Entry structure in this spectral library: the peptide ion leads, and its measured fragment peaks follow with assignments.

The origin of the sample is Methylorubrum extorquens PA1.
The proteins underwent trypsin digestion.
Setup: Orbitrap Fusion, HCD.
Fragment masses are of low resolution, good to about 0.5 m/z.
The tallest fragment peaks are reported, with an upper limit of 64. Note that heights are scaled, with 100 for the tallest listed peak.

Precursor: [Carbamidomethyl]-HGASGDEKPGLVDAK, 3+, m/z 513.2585
{129.2, 100.0} y1-H2O
{130.1, 10.3}
{143.1, 11.4}
{147.2, 14.6} y1
{150.1, 9.4}
{166.1, 20.2}
{167.1, 31.2} a1
{173.2, 9.7}
{175.2, 11.1}
{200.4, 20.6}
{201.1, 29.2}
{218.1, 46.8} y2
{226.1, 12.4}
{240.1, 25.6}
{252.1, 15.0} b2
{272.2, 9.4}
{315.2, 10.1} y3-H2O
{350.2, 13.4}
{367.2, 10.0}
{390.3, 9.5}
{396.4, 9.5}
{399.2, 14.6}
{400.3, 16.7}
{410.2, 10.9} b4
{414.2, 13.8}
{434.6, 10.7}
{440.2, 9.6}
{464.3, 15.8}
{469.7, 11.8}
{478.0, 10.1}
{478.8, 11.5} y9 2+
{481.5, 36.1}
{482.3, 23.5}
{484.3, 18.6}
{491.3, 19.6}
{496.1, 9.6}
{528.4, 9.8} y5-NH3
{536.7, 15.1}
{540.1, 20.0}
{542.0, 10.9}
{545.3, 13.7}
{571.8, 10.6}
{581.4, 11.6}
{582.3, 45.4} b6
{599.7, 14.5}
{602.4, 14.6} y6
{604.5, 9.9}
{614.3, 26.9}
{638.6, 12.3}
{641.3, 13.3}
{652.3, 12.6}
{660.7, 19.7}
{661.4, 11.9}
{672.6, 13.6} y14 2+
{681.9, 11.2}
{683.3, 16.7}
{693.4, 9.6}
{698.7, 12.6}
{699.5, 71.3} y7
{701.4, 26.4}
{711.4, 28.8} b7
{754.6, 9.6}
{780.4, 26.1}
{883.8, 11.5}
Certainty: 0.85